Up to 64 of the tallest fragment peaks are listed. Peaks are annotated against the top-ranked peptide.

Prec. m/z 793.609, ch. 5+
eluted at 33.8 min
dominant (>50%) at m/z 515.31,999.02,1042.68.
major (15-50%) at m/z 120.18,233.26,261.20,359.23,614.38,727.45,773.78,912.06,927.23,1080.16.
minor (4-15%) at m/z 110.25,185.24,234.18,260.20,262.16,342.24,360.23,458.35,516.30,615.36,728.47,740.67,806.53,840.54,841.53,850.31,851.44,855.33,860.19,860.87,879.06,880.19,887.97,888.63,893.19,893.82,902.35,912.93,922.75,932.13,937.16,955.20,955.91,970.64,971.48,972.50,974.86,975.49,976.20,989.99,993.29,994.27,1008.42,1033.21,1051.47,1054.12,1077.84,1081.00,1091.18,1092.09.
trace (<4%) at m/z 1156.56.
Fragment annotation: y3 359.23; y4 458.35; y5 515.31; y6 614.38; y7 727.45; y8 840.54; y9 971.48; y10 1042.68; y11 1156.56; b2 261.20; b18++ 999.02; b25+++ 937.16; b26+++ 974.86; b29+++ 1080.16; b18-H2O++ 989.99; a2 233.26; immonium F 120.18; y5 13C 516.30; y6 13C 615.36; y7 13C 728.47; y8 13C 841.53; y9 13C 972.50
Candidate: FIVSDTAAHIVNTWRPSTQNMAHVMNAMLIVGVPSR
Certainty: high, 98%
Modifications: none
Elemental formula: C174H279N51O49S3
Monoisotopic mass: 3963.0070 Da
Share of listed intensity explained: 58%
Bond coverage: 11 of 35
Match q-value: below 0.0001
Taxon: Drosophila melanogaster
Order not fixed by the main ion series: F1-I2, V3-T18, Q19-M25, P34-R36

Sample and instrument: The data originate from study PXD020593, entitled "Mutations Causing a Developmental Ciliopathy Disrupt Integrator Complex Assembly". Species in the dataset: Drosophila melanogaster and Homo sapiens. The sample: strain: S2. The peptides result from digestion with trypsin. Instrument: Orbitrap Fusion. Expect fragment mass errors of up to 0.5 m/z.